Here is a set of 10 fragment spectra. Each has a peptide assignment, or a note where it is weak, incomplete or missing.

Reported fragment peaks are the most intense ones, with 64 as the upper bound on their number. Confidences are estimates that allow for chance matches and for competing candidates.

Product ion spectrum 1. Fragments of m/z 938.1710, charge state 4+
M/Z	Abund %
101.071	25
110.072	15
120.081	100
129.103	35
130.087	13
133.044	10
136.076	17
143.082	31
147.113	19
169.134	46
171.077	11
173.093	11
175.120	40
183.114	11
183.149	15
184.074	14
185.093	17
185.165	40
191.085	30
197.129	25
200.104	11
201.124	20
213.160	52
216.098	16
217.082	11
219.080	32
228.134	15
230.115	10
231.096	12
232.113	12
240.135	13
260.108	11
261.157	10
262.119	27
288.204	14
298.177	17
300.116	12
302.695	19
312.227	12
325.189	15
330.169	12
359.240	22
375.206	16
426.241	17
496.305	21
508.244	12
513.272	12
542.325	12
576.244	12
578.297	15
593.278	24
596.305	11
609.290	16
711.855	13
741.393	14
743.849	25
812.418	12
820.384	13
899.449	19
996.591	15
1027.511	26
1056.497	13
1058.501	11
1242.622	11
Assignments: none
Likeliest peptide: unknown

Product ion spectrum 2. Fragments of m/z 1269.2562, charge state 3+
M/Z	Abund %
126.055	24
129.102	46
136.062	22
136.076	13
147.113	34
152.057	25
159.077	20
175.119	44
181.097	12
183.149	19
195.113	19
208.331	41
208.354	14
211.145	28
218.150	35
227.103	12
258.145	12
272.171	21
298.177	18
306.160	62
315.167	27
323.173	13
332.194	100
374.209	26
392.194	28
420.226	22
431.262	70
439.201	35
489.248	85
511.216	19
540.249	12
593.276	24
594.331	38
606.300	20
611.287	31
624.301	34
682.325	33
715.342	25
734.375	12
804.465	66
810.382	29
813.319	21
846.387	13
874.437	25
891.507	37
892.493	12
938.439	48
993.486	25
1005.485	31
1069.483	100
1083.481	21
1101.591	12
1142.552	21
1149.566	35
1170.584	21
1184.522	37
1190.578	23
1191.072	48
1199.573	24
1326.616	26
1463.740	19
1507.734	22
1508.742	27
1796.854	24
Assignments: none
Likeliest peptide: unidentified

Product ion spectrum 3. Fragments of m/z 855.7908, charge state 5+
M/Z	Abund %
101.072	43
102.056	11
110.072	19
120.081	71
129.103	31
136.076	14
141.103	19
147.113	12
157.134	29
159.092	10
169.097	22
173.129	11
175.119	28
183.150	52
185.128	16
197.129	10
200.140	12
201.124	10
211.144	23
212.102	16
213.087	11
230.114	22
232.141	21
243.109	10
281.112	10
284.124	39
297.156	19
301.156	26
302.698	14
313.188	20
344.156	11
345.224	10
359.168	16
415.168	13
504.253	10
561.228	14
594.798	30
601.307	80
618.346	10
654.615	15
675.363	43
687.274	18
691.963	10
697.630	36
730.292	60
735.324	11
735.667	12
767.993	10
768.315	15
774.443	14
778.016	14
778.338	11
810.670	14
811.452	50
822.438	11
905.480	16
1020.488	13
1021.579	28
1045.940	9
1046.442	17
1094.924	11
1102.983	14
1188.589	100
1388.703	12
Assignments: none
Likeliest peptide: no peptide assigned

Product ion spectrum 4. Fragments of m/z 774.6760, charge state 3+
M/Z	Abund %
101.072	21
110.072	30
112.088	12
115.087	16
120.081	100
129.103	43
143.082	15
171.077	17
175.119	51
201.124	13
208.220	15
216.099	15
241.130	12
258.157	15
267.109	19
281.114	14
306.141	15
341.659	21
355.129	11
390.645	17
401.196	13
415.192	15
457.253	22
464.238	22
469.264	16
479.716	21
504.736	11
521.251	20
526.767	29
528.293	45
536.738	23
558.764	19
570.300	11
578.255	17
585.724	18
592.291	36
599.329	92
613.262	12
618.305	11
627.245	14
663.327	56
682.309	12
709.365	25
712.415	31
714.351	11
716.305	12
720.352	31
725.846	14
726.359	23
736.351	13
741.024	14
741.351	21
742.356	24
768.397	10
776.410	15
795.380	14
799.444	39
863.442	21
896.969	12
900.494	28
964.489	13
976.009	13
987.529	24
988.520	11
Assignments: 175.119 [y1], 521.251 [y4], 592.291 [y5], 663.327 [y6], 776.410 [y7], 863.442 [y8], 964.489 [y9], 258.157 [b2], 355.129 [b5^2+], 390.645 [b6^2+], 585.724 [b9^2+], 457.253 [y4-64], 528.293 [y5-64], 599.329 [y6-64], 712.415 [y7-64], 799.444 [y8-64], 900.494 [y9-64], 987.529 [y10-64], 241.130 [b2-17], 464.238 [b4-98], 306.141 [b5-98^2+], 682.309 [b6-98], 341.659 [b6-98^2+], 415.192 [b7-98^2+], 479.716 [b8-98^2+], 536.738 [b9-98^2+], 627.245 [b10-18^2+], 101.072 [immonium Q], 110.072 [immonium H], 112.088 [immonium R-17], 120.081 [immonium F], 988.520 [y10-64 13C]
Likeliest peptide: TRS[Phospho]HM[Oxidation]AFENTSTSIAAAQM[Oxidation]R
Estimated confidence: moderate
Other contenders: T[Phospho]RSHM[Oxidation]AFENTSTSIAAAQM[Oxidation]R (very weak)

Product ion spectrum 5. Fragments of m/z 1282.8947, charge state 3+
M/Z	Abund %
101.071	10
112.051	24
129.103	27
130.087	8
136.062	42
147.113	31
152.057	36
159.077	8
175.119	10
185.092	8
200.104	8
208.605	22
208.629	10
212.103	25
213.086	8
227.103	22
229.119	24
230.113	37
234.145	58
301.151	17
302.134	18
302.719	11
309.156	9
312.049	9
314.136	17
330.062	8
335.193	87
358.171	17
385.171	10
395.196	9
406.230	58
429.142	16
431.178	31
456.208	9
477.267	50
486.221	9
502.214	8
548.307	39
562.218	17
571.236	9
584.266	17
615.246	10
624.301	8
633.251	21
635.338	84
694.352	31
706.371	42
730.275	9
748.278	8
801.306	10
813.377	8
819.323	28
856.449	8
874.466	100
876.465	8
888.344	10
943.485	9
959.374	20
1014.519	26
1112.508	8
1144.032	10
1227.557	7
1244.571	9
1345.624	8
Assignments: none
Likeliest peptide: no reliable match

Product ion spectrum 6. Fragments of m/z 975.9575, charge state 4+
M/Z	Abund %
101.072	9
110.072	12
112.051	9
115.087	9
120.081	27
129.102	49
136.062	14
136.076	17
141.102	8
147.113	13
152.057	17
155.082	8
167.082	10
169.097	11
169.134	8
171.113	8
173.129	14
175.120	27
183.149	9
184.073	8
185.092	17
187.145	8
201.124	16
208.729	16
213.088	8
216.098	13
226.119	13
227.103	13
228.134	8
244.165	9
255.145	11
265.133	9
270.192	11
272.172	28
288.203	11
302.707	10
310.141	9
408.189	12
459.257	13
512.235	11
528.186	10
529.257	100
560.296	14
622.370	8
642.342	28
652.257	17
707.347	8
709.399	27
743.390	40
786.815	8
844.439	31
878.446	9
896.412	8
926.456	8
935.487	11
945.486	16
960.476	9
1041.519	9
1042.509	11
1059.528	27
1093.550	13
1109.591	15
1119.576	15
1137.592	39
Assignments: none
Likeliest peptide: unassigned

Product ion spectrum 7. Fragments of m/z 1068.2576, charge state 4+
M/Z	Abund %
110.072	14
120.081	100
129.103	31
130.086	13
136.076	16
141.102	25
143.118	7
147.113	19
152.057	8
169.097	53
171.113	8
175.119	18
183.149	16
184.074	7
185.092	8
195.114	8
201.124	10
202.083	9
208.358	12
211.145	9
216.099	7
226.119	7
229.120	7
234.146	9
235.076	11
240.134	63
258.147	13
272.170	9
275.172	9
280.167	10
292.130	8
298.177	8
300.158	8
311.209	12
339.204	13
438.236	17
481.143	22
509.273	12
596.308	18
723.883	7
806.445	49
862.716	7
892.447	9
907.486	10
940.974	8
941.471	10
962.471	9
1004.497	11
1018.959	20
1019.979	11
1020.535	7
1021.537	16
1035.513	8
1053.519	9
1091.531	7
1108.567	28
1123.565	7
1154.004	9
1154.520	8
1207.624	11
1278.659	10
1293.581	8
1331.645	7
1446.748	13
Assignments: none
Likeliest peptide: none found

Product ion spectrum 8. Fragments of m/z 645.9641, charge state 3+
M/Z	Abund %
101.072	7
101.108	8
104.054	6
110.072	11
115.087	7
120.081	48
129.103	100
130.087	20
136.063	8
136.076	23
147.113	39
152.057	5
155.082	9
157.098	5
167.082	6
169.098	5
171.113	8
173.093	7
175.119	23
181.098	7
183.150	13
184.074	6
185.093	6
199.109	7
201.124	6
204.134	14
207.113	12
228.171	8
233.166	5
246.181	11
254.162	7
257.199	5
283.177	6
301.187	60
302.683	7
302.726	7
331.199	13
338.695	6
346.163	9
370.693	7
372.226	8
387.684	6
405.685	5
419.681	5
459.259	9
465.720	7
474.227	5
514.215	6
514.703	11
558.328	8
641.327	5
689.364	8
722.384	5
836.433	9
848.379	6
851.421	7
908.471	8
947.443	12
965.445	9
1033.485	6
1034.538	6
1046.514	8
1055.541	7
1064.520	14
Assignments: 147.113 [y1], 204.134 [y2], 301.187 [y3], 372.226 [y4], 459.259 [y5], 558.328 [y6], 689.364 [y7], 836.433 [y8], 1034.538 [y10], 257.199 [b2], 129.103 [b2^2+], 130.087 [y1-17], 283.177 [y3-18], 101.108 [a1], 155.082 [int(PG)], 169.098 [int(AP)], 171.113 [int(PT-28)], 181.098 [int(PT-18)], 199.109 [int(PT)], 104.054 [immonium M], 120.081 [immonium F]
Likeliest peptide: KKSS[Phospho]PM[Oxidation]M[Oxidation]PTFMVSAPGK
Estimated confidence: moderate
Other contenders: KKS[Phospho]SPM[Oxidation]M[Oxidation]PTFMVSAPGK (very weak)

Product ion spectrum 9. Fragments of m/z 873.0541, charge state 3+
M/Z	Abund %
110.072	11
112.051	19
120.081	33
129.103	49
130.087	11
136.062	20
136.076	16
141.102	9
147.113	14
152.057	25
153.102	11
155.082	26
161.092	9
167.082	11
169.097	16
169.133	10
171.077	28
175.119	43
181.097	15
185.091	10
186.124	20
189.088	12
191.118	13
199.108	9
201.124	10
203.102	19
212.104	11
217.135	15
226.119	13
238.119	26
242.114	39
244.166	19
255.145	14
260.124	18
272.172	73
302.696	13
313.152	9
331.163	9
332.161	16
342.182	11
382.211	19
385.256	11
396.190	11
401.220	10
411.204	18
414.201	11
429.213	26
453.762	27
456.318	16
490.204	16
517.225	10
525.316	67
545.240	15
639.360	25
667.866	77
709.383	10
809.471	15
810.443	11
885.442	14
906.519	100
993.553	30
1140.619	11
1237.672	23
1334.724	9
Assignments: none
Likeliest peptide: unidentified

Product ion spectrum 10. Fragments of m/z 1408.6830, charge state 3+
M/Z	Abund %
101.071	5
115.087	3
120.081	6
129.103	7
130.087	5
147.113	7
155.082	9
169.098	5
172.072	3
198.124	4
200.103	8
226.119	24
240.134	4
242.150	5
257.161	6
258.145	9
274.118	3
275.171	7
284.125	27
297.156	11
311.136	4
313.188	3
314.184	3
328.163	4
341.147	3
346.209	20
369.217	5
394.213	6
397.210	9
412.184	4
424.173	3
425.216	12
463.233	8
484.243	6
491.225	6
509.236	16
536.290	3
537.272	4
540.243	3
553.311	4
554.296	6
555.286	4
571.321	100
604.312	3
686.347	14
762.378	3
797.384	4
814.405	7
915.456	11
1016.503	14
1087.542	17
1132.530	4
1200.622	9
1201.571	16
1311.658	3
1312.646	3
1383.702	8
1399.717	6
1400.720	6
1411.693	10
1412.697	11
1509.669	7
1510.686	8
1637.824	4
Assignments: none
Likeliest peptide: unknown

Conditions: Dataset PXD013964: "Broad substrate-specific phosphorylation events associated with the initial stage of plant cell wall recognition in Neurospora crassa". Species sampled: Neurospora crassa. Run on Q Exactive.